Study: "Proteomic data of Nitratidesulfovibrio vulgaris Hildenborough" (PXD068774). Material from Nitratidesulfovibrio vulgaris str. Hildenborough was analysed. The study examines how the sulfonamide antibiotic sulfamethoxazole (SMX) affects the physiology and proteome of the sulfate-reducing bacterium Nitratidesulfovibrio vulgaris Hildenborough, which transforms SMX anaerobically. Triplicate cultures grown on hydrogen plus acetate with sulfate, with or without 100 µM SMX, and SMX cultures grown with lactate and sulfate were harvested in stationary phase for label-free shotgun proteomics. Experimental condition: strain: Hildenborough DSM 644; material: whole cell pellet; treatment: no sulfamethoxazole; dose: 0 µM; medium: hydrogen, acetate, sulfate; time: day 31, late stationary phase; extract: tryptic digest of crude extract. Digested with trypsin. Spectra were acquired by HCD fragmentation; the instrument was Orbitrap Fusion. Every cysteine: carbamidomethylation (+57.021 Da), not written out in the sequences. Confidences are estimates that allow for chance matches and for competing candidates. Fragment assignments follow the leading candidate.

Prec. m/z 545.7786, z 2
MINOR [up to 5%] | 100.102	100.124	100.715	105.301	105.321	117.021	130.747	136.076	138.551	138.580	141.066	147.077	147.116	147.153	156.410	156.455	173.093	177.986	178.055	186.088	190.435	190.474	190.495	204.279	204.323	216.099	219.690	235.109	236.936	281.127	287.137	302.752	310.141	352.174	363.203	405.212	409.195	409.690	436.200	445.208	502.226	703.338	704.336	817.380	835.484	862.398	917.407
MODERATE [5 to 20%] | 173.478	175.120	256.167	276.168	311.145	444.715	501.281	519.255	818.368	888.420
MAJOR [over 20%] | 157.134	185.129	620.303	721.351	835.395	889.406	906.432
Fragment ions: a2 (157.134); y1 (175.120); b2 (185.129); internal AN (186.088); internal NT (216.099); b3 (256.167); y2 (276.168); internal ANT (287.137); y6-H2O++ (352.174); y3 (405.212); y7-H2O++ (409.195); y7-NH3++ (409.690); y8-H2O++ (444.715); y8-NH3++ (445.208); y4-NH3 (502.226); y4 (519.255); y5 (620.303); y6-H2O (703.338); y6 (721.351); y7-H2O (817.380); y7-NH3 (818.368); y7 (835.395); y8-H2O (888.420); y8-NH3 (889.406); y8 (906.432)
Interpretation: AIANTTNETR [99%]
Formula: C43H75N15O18
Precursor error: +1.1 ppm
Cleavages seen: 8 of 9
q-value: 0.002
From protein: Serine hydroxymethyltransferase (glyA, Q72CT0)
Location: 383-392
Residues the ladder does not order: A1-I2